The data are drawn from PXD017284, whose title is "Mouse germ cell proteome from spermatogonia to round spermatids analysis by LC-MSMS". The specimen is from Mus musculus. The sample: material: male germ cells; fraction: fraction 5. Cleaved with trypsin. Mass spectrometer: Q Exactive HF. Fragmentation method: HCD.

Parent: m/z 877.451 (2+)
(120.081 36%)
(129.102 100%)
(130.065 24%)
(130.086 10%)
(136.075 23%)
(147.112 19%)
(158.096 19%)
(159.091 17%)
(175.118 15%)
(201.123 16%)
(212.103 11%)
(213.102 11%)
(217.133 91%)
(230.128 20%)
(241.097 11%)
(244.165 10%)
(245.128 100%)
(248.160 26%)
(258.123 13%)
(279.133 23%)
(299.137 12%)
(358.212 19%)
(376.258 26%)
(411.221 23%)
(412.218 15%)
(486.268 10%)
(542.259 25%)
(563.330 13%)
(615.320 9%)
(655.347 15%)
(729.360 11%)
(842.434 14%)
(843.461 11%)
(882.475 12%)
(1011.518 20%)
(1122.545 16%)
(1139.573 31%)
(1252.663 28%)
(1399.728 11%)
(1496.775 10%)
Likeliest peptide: WAPFIQENLLMYTK [0.99]
Modifications: none
Share of listed intensity explained: 55%
Bonds covered: 11 of 13
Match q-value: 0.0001
From protein: Sphingomyelin phosphodiesterase 4 (Smpd4, Q6ZPR5)
Residues: 429-442
Interpreted peaks: 147.112 is y1, 248.160 is y2, 411.221 is y3, 542.259 is y4, 655.347 is y5, 882.475 is y7, 1011.518 is y8, 1139.573 is y9, 1252.663 is y10, 1399.728 is y11, 1496.775 is y12, 258.123 is b2, 615.320 is b5, 129.102 is y1-H2O, 130.086 is y1-NH3, 1122.545 is y9-NH3, 230.128 is a2, 358.212 is PFI internal, 486.268 is PFIQ internal, 729.360 is PFIQEN internal, 120.081 is imm. F, 136.075 is imm. Y, 159.091 is imm. W